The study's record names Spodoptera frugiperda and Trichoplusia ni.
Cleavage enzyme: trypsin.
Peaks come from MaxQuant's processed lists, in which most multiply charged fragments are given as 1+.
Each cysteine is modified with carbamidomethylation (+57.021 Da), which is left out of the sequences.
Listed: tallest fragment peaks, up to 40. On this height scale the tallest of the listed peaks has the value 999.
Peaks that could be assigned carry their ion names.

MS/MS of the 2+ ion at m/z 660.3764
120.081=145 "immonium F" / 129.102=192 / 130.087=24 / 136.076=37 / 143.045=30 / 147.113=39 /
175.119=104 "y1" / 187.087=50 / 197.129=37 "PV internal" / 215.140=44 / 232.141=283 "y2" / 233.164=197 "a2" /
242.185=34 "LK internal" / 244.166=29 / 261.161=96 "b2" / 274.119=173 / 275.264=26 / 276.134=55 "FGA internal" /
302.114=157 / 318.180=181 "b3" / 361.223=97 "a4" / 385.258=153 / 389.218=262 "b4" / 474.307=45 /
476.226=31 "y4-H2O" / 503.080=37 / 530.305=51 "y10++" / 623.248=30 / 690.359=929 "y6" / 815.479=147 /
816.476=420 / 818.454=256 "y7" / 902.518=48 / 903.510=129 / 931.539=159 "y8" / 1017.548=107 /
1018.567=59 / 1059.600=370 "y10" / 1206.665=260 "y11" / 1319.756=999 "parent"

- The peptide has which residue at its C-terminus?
  Arginine, R.

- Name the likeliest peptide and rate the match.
  IFGALKPVFDGR
Conf.: very high, 99%